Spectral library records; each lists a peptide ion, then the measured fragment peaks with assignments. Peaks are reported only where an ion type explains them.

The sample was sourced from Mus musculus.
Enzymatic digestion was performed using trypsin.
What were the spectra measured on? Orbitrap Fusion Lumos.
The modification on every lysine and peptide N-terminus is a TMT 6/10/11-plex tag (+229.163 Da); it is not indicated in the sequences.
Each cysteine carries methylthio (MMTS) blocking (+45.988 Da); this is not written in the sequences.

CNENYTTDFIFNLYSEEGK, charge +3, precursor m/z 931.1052
120.081 / 65 imm F
136.075 / 28 imm Y
199.071 / 2 internal-TD-H2O
200.139 / 7 internal-NL-CO
217.081 / 7 internal-TD
228.134 / 5 internal-NL
230.170 / 28 cleaved tag
233.165 / 9 internal-FI-CO
234.123 / 2 internal-FN-CO
235.107 / 6 internal-DF-CO
261.159 / 5 internal-FI
262.118 / 17 internal-FN
263.102 / 4 internal-DF
300.119 / 9 internal-TTD-H2O
318.129 / 10 internal-TTD
346.141 / 2 internal-TDF-H2O
364.150 / 5 internal-TDF
375.202 / 11 internal-IFN
376.186 / 3 internal-DFI
376.275 / 20 y1
379.167 / 4 b1
391.198 / 2 internal-NLY
433.297 / 61 y2
481.193 / 3 internal-YTTD
488.287 / 2 internal-IFNL
493.209 / 7 b2
544.329 / 6 y3-H2O
562.339 / 41 y3
594.258 / 4 a3
622.253 / 19 b3
673.371 / 6 y4-H2O
691.382 / 28 y4
708.300 / 4 a4
736.295 / 55 b4
760.403 / 7 y5-H2O
778.414 / 76 y5
871.363 / 12 a5
899.358 / 55 b5
923.466 / 5 y6-H2O
941.477 / 67 y6
972.410 / 3 a6
982.396 / 6 b6-H2O
1000.405 / 21 b6
1054.560 / 12 y7
1083.442 / 3 b7-H2O
1101.453 / 8 b7
1151.577 / 5 y8-NH3
1168.604 / 14 y8
1198.468 / 4 b8-H2O
1199.459 / 6 b8-NH3
1216.480 / 100 b8
1298.648 / 3 y9-NH3
1315.670 / 9 y9
1316.675 / 11 y9 iso1
1335.554 / 8 a9
1346.527 / 3 b9-NH3
1363.547 / 46 b9
1448.636 / 3 a10
1476.632 / 13 b10
1623.696 / 3 b11
1624.702 / 3 b11 iso1
Certainty: very strong

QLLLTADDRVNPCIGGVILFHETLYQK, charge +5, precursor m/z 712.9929
110.071 / 11 imm H
120.080 / 4 imm F
136.075 / 19 imm Y
214.118 / 7 internal-VN
219.061 / 3 internal-PC-CO
227.175 / 3 internal-LL
228.134 / 3 internal-IGG
230.170 / 13 cleaved tag
247.056 / 3 internal-PC
257.139 / 3 internal-FH-CO
267.108 / 7 internal-HE
270.180 / 3 internal-GVI
285.134 / 7 internal-FH
327.202 / 8 internal-IGGV
358.228 / 15 b1
376.275 / 31 y1
398.218 / 4 internal-LFH
414.176 / 4 internal-FHE
443.317 / 3 a2
471.312 / 29 b2
485.246 / 4 internal-DRVN
486.323 / 3 y2-H2O
487.307 / 9 y2-NH3
504.333 / 32 y2
515.223 / 3 internal-FHET
527.261 / 2 internal-LFHE
565.312 / 3 y7-H2O++
574.318 / 12 y7++
584.396 / 35 b3
628.363 / 6 b9++
647.852 / 7 y8++
667.396 / 33 y3
677.897 / 7 b10++
697.480 / 16 b4
704.395 / 6 y9++
725.913 / 6 b11-H2O++
734.919 / 100 b11++
760.936 / 11 y10++
780.480 / 11 y4
783.444 / 5 b12++
798.527 / 3 b5
810.470 / 2 y11++
838.981 / 3 y12++
849.426 / 2 b13-NH3++
857.942 / 35 b13++
867.491 / 16 y13++
881.527 / 24 y5
894.140 / 3 b22+++
914.485 / 5 b14++
924.034 / 5 y14++
927.823 / 3 b23+++
928.159 / 6 b23+++ iso1
942.994 / 4 b15++
943.496 / 5 b15++ iso1
971.506 / 22 b16++
984.590 / 9 b7
1010.569 / 24 y6
1021.040 / 11 b17++
1077.582 / 6 b18++
1099.617 / 3 b8
1134.121 / 6 b19++
1147.628 / 19 y7
1207.658 / 5 b20++
1294.696 / 11 y8
1407.780 / 3 y9
1408.779 / 3 y9 iso1
Certainty: very strong